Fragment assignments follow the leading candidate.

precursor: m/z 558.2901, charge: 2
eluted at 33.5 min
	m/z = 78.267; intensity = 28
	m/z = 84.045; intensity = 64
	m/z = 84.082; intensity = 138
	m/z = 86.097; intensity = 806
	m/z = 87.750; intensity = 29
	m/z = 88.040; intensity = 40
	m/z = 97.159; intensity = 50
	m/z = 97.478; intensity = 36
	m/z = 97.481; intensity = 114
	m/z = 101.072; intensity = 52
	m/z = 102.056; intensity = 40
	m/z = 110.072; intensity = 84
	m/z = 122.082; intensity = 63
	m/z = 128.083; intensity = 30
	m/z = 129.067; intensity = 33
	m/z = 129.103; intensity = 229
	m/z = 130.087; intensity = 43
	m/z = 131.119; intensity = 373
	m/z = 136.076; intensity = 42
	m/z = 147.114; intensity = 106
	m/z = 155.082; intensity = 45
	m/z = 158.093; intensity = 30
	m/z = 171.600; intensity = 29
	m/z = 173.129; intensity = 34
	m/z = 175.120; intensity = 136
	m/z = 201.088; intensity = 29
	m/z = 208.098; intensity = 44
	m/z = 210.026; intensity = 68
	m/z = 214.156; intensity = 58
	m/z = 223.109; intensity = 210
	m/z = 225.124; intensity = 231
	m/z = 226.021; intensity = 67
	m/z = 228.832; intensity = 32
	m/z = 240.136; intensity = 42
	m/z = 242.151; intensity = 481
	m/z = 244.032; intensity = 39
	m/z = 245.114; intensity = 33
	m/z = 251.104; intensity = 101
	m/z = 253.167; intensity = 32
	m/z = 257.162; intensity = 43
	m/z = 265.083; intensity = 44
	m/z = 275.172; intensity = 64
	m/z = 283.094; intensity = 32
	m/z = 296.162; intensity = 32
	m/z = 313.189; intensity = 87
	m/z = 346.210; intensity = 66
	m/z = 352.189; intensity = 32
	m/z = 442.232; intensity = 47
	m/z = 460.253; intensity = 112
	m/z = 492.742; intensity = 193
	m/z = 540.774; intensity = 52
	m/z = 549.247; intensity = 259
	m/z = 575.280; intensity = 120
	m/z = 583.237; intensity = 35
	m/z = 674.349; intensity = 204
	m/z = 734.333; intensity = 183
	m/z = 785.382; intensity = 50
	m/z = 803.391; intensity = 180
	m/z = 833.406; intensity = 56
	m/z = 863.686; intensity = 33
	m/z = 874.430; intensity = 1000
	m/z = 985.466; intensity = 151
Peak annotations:
  147.114 y1
  275.172 y2
  346.210 y3
  460.253 y4
  575.280 y5
  674.349 y6
  803.391 y7
  874.430 y8
  242.151 b2
  313.189 b3
  442.232 b4
  129.103 y1-H2O
  130.087 y1-NH3
  257.162 y2-H2O
  785.382 y7-H2O
  985.466 y9-NH3
  492.742 y9-H2O++
  225.124 b2-NH3
  296.162 b3-NH3
  214.156 a2
  201.088 internal AE
  84.045 immonium E-H2O
  84.082 immonium K-NH3
  86.097 immonium L/I
  88.040 immonium D
  101.072 immonium Q
  102.056 immonium E
Shortlist:
  LQAEVDNAQK | 0.99
Elemental formula: C46H78N14O18; Monoisotopic mass: 1114.5619 Da; Mass error: +3.4 ppm; Explained intensity: 65%; Bond coverage: 8 of 9; Neutral mass: 1114.566 Da

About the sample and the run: For digestion, trypsin was used. Measured on Q Exactive (HCD).